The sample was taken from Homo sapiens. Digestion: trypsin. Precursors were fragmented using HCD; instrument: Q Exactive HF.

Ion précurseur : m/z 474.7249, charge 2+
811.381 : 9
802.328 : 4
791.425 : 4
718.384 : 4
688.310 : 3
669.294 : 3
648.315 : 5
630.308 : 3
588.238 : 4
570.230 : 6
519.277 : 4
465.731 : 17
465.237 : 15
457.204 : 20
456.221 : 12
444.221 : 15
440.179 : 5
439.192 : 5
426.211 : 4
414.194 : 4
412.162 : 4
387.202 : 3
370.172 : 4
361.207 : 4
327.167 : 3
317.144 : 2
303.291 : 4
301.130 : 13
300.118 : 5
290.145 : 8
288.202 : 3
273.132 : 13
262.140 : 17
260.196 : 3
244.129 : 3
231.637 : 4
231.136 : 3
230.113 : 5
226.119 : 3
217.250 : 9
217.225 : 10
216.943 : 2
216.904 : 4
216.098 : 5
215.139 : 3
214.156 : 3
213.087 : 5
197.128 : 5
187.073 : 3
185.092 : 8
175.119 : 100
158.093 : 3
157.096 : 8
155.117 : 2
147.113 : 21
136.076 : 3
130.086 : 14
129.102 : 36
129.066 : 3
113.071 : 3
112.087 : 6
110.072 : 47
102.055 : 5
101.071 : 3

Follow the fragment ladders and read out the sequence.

Precursor m/z 474.7249, charge 2+, neutral mass 947.435 Da.

The y-ion series, read from the C-terminus, with a start of 19.018 (water plus a proton):
y1 147.113: +128.095 = K
y2 262.140: +115.027 = D
y3 361.207: +99.067 = V
y5 519.277: +158.070 = a gap that fits A + S, or G + T (order open)
y6 648.315: +129.038 = a mass that would fit E
y7 811.381: +163.066 = Y
Subtracting the last y ion from MH+: 137.06 = H

b ladder (N-terminus first), start = proton (1.007):
b2 301.130: +300.123 = a gap that fits H + Y, or N + W (order open)
b? 588.238: +287.108 = a gap that fits T + W (order open)
b? 802.328: +214.090 = a gap that fits D + V (order open)
Beyond the last b ion, up to the whole peptide (MH+, less water): 128.10 = K

That gives HY(129.038 Da)(158.070 Da)VDK; these steps do not settle the rest.

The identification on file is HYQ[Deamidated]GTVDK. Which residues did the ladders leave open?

Q[Deamidated] weighs 129.043, for the gap of 129.038.
GT weighs 158.069, for the gap of 158.070.
Calculated mass 947.435 Da; observed 947.435 Da.

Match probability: 99%
What each peak is:
110.072 → Imm-H
129.102 → y1-H2O
130.086 → y1-NH3
136.076 → Imm-Y
147.113 → y1
244.129 → y2-H2O
262.140 → y2
273.132 → a2
301.130 → b2
361.207 → y3
412.162 → b3-H2O
519.277 → y5
570.230 → b5-H2O
588.238 → b5
630.308 → y6-H2O
648.315 → y6
669.294 → b6-H2O
802.328 → b7
811.381 → y7